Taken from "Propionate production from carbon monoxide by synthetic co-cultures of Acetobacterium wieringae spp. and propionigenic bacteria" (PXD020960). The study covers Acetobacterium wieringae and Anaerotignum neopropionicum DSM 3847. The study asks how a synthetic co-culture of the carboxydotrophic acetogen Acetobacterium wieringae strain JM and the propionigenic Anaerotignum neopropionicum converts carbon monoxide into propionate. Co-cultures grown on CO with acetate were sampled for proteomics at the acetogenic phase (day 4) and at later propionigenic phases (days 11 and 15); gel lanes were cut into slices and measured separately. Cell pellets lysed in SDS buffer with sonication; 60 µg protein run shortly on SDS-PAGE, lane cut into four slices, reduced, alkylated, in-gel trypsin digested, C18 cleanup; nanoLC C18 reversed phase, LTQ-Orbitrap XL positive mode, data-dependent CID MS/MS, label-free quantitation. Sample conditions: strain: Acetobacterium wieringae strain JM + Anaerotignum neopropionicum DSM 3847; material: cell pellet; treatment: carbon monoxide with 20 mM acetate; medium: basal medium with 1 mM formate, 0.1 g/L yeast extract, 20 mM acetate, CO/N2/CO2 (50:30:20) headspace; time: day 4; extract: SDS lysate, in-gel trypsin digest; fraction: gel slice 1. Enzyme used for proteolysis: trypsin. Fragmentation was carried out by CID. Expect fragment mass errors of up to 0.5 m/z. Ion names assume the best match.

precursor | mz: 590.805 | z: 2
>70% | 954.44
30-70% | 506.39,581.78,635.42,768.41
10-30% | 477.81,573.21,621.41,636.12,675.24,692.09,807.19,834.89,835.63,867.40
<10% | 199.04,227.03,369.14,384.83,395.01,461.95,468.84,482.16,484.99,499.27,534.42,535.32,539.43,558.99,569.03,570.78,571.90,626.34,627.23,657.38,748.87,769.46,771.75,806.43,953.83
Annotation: 506.39 = y4, 621.41 = y5 +D, 768.41 = y6 +M[Oxidation], 384.83 = y6^2+, 867.40 = y7 +V, 954.44 = y8 +S, 477.81 = y8^2+, 534.42 = y9^2+ +L, 227.03 = b2 +LL, 675.24 = b6, 657.38 = b6-18, 199.04 = a2, 581.78 = p-18^2+, 769.46 = y6 iso1
Peptide: LLSVM[Oxidation]DPSFR
Confidence: high
Runners-up: none close
Modified residues: oxidation on M5
Monoisotopic mass: 1179.5958 Da
Cleavages seen: 6 of 9
Observed mass: 1179.595 Da
Order not shown by the fragments: P7-R10